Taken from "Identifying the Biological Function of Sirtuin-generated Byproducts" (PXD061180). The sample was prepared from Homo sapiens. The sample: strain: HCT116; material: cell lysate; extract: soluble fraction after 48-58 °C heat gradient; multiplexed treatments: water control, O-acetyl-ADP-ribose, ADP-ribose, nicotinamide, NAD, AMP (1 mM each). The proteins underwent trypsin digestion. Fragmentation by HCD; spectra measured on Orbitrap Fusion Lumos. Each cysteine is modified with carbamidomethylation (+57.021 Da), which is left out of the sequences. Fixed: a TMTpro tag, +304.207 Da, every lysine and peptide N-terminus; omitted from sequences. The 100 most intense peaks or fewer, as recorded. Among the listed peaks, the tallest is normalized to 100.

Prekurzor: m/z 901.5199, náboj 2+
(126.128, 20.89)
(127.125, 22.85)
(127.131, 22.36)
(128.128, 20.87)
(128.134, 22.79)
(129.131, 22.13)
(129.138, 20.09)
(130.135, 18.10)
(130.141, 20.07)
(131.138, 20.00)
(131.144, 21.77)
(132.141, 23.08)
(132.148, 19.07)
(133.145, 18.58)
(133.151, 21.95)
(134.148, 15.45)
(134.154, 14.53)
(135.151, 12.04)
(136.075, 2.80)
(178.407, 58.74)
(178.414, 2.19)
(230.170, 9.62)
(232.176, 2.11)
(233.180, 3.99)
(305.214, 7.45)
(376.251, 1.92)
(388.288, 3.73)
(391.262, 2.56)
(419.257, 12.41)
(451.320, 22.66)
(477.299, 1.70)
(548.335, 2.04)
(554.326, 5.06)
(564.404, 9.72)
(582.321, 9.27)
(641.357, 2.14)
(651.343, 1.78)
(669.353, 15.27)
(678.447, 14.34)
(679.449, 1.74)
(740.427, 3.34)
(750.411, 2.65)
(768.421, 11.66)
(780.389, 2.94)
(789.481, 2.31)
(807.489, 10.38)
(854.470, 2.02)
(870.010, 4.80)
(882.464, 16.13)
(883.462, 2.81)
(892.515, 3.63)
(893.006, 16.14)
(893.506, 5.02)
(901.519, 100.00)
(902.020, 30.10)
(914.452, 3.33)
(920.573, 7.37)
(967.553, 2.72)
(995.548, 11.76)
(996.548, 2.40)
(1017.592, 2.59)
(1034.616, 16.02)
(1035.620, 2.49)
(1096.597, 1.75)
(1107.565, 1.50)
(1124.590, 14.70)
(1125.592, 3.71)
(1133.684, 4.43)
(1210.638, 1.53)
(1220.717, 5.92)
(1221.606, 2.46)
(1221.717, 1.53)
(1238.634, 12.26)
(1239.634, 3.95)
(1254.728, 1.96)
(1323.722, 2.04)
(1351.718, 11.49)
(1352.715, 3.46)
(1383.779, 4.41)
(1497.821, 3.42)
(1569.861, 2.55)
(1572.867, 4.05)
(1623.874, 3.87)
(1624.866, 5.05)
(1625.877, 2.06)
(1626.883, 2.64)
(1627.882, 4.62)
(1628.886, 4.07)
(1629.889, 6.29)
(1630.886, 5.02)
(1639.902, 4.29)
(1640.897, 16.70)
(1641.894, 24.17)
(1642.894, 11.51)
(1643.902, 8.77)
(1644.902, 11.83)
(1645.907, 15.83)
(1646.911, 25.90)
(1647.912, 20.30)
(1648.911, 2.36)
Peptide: NYSVNLENLK (99%)
Theoretical neutral mass: 1801.0231 Da
Explained intensity: 74%
Bonds covered: 9 of 9
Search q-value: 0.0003
Measured neutral mass: 1801.025 Da
Identified fragments: 126.128 = reporter, 127.125 = reporter, 127.131 = reporter, 128.128 = reporter, 128.134 = reporter, 129.131 = reporter, 129.138 = reporter, 130.135 = reporter, 130.141 = reporter, 131.138 = reporter, 131.144 = reporter, 132.141 = reporter, 132.148 = reporter, 133.145 = reporter, 133.151 = reporter, 134.148 = reporter, 134.154 = reporter, 135.151 = reporter, 136.075 = Imm-Y, 305.214 = intact tag, 391.262 = a1, 419.257 = b1, 451.320 = y1, 554.326 = a2, 564.404 = y2, 582.321 = b2, 641.357 = a3, 651.343 = b3-H2O, 669.353 = b3, 678.447 = y3, 679.449 = y3 13C, 740.427 = a4, 750.411 = b4-H2O, 768.421 = b4, 789.481 = y4-H2O, 807.489 = y4, 854.470 = a5, 882.464 = b5, 883.462 = b5 13C, 892.515 = prec-H2O²⁺, 893.006 = prec-NH3²⁺, 893.506 = prec-NH3²⁺ 13C, 901.519 = prec²⁺, 902.020 = prec²⁺ 13C, 920.573 = y5, 967.553 = a6, 995.548 = b6, 996.548 = b6 13C, 1017.592 = y6-NH3, 1034.616 = y6, 1035.620 = y6 13C, 1096.597 = a7, 1107.565 = b7-NH3, 1124.590 = b7, 1125.592 = b7 13C, 1133.684 = y7, 1210.638 = a8, 1220.717 = y8, 1221.606 = b8-NH3, 1221.717 = y8 13C, 1238.634 = b8, 1239.634 = b8 13C, 1323.722 = a9, 1351.718 = b9, 1352.715 = b9 13C, 1383.779 = y9